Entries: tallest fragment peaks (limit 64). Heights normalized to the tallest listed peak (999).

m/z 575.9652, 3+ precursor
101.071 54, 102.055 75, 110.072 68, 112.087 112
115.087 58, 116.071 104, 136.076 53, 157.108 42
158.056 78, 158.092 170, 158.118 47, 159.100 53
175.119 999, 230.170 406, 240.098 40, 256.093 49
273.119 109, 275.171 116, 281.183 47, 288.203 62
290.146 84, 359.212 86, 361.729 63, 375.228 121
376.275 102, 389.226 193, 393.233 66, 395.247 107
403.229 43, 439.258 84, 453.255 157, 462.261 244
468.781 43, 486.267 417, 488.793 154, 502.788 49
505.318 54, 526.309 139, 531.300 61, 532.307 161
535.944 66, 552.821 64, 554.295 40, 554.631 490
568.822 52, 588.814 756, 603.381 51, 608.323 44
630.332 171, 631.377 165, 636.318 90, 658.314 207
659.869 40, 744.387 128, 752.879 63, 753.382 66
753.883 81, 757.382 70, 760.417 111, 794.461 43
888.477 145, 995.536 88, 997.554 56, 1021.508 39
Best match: [+229.1629]-YRVEQVGDM[+15.9949]IDR (99%)
Modified residues: a TMT 6/10/11-plex tag on the N-terminus and oxidation on M9
Molecular formula: C70[13C]4H121N20[15N]O24S
Monoisotopic mass: 1724.8719 Da
Backbone bonds with an ion: 10 of 11
Neutral mass: 1724.874 Da
What each peak is:
  101.07 immonium Q
  102.06 immonium E
  112.09 immonium R-NH3
  136.08 immonium Y
  157.11 y1-H2O
  158.09 y1-NH3
  175.12 y1
  230.17 cleaved tag
  273.12 y2-NH3
  275.17 b2^2
  290.15 y2
  389.23 b4^2
  393.23 b1
  403.23 y3
  453.26 b5^2
  486.27 y4-CH4SO
  502.79 b6^2
  531.30 b7^2
  532.31 b2-NH3
  554.63 precursor-CH4SO^3
  588.81 b8^2
  631.38 b3-NH3
  658.31 y6-CH4SO
  757.38 y7-CH4SO
  760.42 b4-NH3
  888.48 b5-NH3

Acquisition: The sample derives from Mus musculus. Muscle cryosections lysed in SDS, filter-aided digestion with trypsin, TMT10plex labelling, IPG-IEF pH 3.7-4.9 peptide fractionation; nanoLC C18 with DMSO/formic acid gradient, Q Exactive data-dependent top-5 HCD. The sample: strain: C57BL/6 background; material: tibialis anterior muscle; health: mixed: healthy and Duchenne muscular dystrophy models; multiplexed genotypes: wild type, mdx, mdx52 (3 mice each); fraction: IEF fraction 51. Digestion protease: trypsin. Mass spectrometer Q Exactive, fragmentation HCD.